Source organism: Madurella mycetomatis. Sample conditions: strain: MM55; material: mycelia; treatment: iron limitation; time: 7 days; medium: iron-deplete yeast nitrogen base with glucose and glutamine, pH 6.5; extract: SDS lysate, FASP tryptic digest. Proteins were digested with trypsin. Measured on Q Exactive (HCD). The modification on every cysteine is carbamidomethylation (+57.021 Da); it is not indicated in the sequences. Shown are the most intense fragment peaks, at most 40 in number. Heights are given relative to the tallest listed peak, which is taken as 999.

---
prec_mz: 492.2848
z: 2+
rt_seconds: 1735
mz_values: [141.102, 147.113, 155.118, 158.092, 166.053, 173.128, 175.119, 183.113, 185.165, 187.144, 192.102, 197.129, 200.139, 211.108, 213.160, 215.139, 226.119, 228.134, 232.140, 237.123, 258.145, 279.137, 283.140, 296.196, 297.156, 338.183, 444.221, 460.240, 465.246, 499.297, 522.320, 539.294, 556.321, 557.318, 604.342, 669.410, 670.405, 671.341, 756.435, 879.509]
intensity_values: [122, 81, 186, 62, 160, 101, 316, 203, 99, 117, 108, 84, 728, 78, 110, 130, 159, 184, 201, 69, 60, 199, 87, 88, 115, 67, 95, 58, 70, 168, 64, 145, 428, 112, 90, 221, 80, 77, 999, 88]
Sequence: NISLGPQVR (prob. 0.99)
Chemical formula: C42H74N14O13
Share of listed intensity explained: 57%
Protein: 40S ribosomal protein S14 (MMYC01_208151, A0A175VV65)
Organism: Madurella mycetomatis
Neutral mass: 982.555 Da
Termini: one end was not made by the enzyme
Order not fixed by the main ion series: N1-I2, P6-V8
Peaks accounted for: {"y(1)-17": 158.092, "y(1)": 175.119, "a(2)": 200.139, "b(2)-17": 211.108, "int PQ": 226.119, "b(2)": 228.134, "int SLG": 258.145, "int GPQ": 283.140, "b(3)-18": 297.156, "y(4)": 499.297, "y(5)-17": 539.294, "y(5)": 556.321, "y(6)": 669.410, "y(7)": 756.435}